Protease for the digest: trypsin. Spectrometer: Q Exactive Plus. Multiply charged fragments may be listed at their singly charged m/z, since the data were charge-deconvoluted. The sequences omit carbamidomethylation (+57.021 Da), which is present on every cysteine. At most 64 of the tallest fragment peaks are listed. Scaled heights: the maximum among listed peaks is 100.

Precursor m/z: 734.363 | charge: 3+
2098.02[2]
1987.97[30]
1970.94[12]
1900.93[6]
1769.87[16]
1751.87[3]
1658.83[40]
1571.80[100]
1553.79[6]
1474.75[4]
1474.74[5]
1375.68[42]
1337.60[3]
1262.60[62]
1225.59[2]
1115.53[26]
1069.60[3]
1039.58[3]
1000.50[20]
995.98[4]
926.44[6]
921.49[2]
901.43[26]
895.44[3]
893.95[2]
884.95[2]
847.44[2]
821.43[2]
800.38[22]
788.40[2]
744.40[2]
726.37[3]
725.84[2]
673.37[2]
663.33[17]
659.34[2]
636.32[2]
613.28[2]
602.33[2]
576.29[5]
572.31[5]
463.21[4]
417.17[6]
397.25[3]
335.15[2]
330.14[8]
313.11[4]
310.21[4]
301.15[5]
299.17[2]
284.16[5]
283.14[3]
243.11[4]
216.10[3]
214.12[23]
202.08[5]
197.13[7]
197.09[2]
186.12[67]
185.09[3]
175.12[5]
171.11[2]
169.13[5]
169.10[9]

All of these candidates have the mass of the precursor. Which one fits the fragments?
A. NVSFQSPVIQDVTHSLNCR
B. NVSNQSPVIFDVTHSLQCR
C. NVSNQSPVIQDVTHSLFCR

Selected: B, NVSNQSPVIFDVTHSLQCR. Totals of matched b and y ions: 6 for A, 19 for B and 12 for C.

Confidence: secure, 99%
Identified fragments:
169.13: int. PV-CO
175.12: y1
185.09: int. SP
186.12: a2
197.09: b2-NH3
197.13: int. PV
202.08: int. SN
214.12: b2
216.10: int. QS
243.11: int. NQ
283.14: b3-H2O
284.16: int. SPV
301.15: b3
310.21: int. PVI
330.14: int. SNQ
335.15: y2
397.25: int. SPVI
417.17: int. SNQS
463.21: y3
572.31: int. PVIFD
576.29: y4
663.33: y5
800.38: y6
884.95: y15-H2O++
893.95: y15++
901.43: y7
1000.50: y8
1115.53: y9
1262.60: y10
1375.68: y11
1474.74: y12
1553.79: y13-H2O
1571.80: y13
1658.83: y14
1769.87: y15-NH3
1900.93: y16
1970.94: y17-NH3
1987.97: y17